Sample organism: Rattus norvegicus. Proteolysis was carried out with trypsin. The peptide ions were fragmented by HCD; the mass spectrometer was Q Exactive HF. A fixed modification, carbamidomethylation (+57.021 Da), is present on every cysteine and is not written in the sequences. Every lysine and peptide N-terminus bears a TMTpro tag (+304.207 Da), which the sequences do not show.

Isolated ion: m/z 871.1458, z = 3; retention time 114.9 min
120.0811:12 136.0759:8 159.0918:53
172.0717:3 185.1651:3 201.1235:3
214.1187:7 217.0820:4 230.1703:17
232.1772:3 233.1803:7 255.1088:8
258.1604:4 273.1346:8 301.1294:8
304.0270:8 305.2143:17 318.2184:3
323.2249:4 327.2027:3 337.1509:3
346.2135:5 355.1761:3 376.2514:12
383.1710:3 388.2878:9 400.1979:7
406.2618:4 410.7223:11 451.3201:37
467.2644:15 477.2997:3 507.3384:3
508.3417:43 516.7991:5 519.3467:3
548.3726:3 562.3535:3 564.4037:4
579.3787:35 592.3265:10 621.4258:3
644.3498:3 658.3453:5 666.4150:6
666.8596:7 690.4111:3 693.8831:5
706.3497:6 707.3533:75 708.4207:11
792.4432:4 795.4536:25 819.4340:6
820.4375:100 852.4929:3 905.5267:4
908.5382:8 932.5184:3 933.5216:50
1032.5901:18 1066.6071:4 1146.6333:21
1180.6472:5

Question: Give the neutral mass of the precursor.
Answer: 2610.416 Da, where the mass equals 3 times (m/z − 1.00728).

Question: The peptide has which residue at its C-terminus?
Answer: K (lysine).

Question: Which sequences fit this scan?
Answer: ATDDIIVNWVNGTLSEAGK [99%]

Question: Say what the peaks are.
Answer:
* 820.4375 = b5+
* 707.3533 = b4+
* 159.0918 = imm W
* 933.5216 = b6+
* 508.3417 = y2+
* 451.3201 = y1+
* 579.3787 = y3+
* 795.4536 = y5+
* 1146.6333 = b8+
* 1032.5901 = b7+
* 305.2143 = cleaved tag
* 376.2514 = b1+
* 708.4207 = y4+
* 592.3265 = b3+
* 273.1346 = internal-NW-CO
* 301.1294 = internal-NW
* 908.5382 = y6+
* 400.1979 = internal-VNW
* 214.1187 = internal-VN
* 1180.6472 = y9+
* 217.0820 = internal-TD
* 792.4432 = a5+
* 905.5267 = a6+
* 1066.6071 = y8+
* 477.2997 = b2+
* 201.1235 = internal-LS
* 172.0717 = internal-NG
* 690.4111 = y4-H2O+
* 327.2027 = internal-IVN
* 562.3535 = y3-NH3+

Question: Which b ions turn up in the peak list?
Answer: b1, b2, b3, b4, b5, b6, b7 and b8.

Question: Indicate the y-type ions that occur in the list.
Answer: y1, y2, y3, y4, y5, y6, y8 and y9.

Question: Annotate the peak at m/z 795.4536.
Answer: That's y5+ at m/z 795.4536, in other words the last 5 residues (SEAGK), charge 1+.

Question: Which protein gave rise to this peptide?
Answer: Plastin-3 (Pls3, Q63598), residues 519 to 537.